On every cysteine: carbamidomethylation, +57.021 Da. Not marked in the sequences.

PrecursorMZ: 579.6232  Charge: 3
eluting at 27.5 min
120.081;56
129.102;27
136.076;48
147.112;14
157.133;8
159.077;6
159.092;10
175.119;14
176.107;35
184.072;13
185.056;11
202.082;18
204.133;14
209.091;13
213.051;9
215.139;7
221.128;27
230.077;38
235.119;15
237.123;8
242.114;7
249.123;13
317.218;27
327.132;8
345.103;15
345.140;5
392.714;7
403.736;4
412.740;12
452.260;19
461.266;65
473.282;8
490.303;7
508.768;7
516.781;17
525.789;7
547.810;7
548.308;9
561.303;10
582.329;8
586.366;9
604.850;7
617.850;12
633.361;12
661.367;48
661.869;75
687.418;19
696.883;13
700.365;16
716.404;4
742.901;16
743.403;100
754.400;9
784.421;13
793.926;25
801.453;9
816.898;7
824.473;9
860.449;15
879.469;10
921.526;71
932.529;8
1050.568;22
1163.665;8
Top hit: NDDASAIEPHTLQGLR
Est. probability: 0.99
Theoretical neutral mass: 1735.8489 Da; Intensity explained: 44%; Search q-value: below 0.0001; Protein match: Very long-chain specific acyl-CoA dehydrogenase, mitochondrial (NEZAVI_LOCUS13486, A0A9P0HNC6); Organism: Nezara viridula; Neutral mass: 1735.848 Da; Order not fixed by the main ion series: N1-D2, Q13-L15
What each peak is: y1 at 175.119; a2 at 202.082; b2-NH3 at 213.051; b2 at 230.077; b3 at 345.103; int(DASA) at 345.140; y7-H2O²⁺ at 403.736; y7²⁺ at 412.740; y8-H2O²⁺ at 452.260; y8²⁺ at 461.266; y4 at 473.282; y9-H2O²⁺ at 516.781; y9²⁺ at 525.789; y10²⁺ at 582.329; y5 at 586.366; y11²⁺ at 617.850; y12²⁺ at 661.367; y12²⁺ iso1 at 661.869; y6 at 687.418; y13²⁺ at 696.883; y14²⁺ at 754.400; y7 at 824.473; y8 at 921.526; y9 at 1050.568

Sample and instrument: The sample comes from Nezara viridula. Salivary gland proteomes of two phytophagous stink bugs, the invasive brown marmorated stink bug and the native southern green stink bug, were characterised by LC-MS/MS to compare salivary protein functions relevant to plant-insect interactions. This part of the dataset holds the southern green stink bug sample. Digestion of the proteins employed trypsin. These spectra were measured on Q Exactive Plus.